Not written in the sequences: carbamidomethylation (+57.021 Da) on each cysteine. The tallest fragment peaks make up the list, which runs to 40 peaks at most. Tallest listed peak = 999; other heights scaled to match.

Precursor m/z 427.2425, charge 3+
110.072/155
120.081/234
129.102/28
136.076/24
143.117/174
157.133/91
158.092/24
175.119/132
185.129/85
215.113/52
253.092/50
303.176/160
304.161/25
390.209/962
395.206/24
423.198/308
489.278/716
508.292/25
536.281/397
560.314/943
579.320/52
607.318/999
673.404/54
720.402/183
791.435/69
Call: HDGLIAIAVSAGR [0.99]
Share of listed intensity explained: 92%; Backbone bonds with an ion: 9 of 12; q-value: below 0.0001; Organism: Pseudomonas putida; Precursor neutral mass: 1278.706 Da
Assigned peaks: immonium H 110.072; int IA-CO 157.133; y1-NH3 158.092; y1 175.119; int IA 185.129; y2-NH3 215.113; b2 253.092; y3 303.176; b6²⁺ 304.161; y4 390.209; a4 395.206; b4 423.198; y5 489.278; b5 536.281; y6 560.314; a6 579.320; b6 607.318; y7 673.404; b7 720.402; b8 791.435

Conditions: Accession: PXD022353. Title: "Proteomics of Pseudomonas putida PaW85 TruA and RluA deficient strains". Organism(s): Pseudomonas putida KT2440. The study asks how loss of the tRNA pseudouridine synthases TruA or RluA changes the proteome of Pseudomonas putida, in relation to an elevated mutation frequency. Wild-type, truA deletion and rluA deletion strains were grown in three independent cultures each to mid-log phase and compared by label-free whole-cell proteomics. The sample: strain: PaW85 (KT2440 isogenic); material: whole cells; genotype: wild type; medium: M9 glucose + casamino acids; time: mid-log phase. Protein cleavage by trypsin. The instrument in this experiment was LTQ Orbitrap XL.